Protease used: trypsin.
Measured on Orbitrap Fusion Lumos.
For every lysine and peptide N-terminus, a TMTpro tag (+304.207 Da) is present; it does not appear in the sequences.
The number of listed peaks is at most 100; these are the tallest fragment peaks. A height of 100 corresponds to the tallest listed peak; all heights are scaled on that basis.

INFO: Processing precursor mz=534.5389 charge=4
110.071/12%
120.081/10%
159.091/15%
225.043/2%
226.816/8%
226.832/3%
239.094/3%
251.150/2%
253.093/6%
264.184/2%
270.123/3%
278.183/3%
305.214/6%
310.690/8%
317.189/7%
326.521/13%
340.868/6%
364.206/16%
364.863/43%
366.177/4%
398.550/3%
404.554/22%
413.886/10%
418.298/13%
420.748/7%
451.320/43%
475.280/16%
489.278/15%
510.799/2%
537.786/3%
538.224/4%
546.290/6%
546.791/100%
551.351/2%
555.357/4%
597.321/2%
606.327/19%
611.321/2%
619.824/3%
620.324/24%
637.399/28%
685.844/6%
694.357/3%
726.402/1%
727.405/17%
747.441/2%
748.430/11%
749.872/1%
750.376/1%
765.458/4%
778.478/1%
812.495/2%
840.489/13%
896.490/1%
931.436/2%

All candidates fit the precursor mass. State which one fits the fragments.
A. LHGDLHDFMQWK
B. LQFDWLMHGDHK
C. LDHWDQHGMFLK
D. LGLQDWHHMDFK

A, namely LHGDLHDFMQWK.

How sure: 99%
Interpreted peaks: y1 451.320, y2 637.399, y3 765.458, y4 896.490, b1 418.298, b2 555.357, b2++ 278.183, b4 727.405, b4++ 364.206, b5 840.489, b5++ 420.748, b6++ 489.278, b6+++ 326.521, b7++ 546.791, b7+++ 364.863, b8++ 620.324, b8+++ 413.886, b9++ 685.844, b10++ 749.872, y2-NH3++ 310.690, y3-H2O 747.441, y3-NH3 748.430, b7-H2O++ 537.786, b8-H2O++ 611.321, a5 812.495, internal LH 251.150, internal HD 253.093, internal DLH 366.177, immonium H 110.071, immonium F 120.081, immonium W 159.091, tag ion 305.214, b10++ M+1 750.376